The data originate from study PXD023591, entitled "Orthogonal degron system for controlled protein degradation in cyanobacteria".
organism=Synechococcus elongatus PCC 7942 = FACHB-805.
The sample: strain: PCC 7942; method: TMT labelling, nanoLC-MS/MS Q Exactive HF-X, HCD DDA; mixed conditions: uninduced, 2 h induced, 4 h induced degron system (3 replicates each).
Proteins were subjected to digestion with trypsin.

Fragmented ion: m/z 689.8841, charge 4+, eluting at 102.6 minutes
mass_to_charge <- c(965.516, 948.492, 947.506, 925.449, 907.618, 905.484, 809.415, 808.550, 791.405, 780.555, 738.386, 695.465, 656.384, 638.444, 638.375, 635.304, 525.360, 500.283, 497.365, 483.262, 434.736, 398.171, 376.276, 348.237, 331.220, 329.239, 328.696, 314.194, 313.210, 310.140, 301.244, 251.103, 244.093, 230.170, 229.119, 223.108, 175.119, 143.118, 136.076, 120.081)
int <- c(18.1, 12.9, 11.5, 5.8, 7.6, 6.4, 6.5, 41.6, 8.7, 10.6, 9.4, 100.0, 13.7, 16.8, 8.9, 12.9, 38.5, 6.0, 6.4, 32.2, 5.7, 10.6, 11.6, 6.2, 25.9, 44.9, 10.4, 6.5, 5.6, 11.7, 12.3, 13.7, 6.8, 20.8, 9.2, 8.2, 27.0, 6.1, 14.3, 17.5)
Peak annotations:
| m/z | ion |
|---|---|
| 175.119 | y1 +R |
| 331.220 | y2 +R |
| 656.384 | y5 +LPD |
| 328.696 | y5++ |
| 434.736 | y7++ +PD |
| 965.516 | y8 +P |
| 483.262 | y8++ |
| 738.386 | y12++ |
| 925.449 | y15++ +ENM |
| 329.239 | b1 +[+229.1629]-V |
| 525.360 | b3 +PV |
| 638.444 | b4 +L |
| 695.465 | b5 +G |
| 808.550 | b6 +I |
| 907.618 | b7 +V |
| 313.210 | y2-H2O |
| 314.194 | y2-NH3 |
| 638.375 | y5-H2O |
| 947.506 | y8-H2O |
| 948.492 | y8-NH3 |
| 301.244 | a1 |
| 497.365 | a3 |
| 780.555 | a6 |
| 223.108 | SY-CO internal |
| 229.119 | VE internal |
| 244.093 | EN internal |
| 251.103 | SY internal |
| 310.140 | PPD internal |
| 398.171 | SYF internal |
| 635.304 | PPDLPD internal |
| 120.081 | immonium F |
| 136.076 | immonium Y |
| 230.170 | intact tag |
First choice: [+229.1629]-VPVLGIVENMSYFIPPDLPDRR
Match confidence: very strong
PTMs: a TMT 6/10/11-plex tag on the N-terminus; Chemical formula: C124[13C]4H203N30[15N]O34S; Theoretical neutral mass: 2755.4934 Da; Error: +5.0 ppm; Cleavages seen: 12 of 21; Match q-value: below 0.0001; Protein match: Iron-sulfur cluster carrier protein (Synpcc7942_1105, Q31P84); Location: 263-284; Organism: Synechococcus elongatus; Precursor neutral mass: 2755.507 Da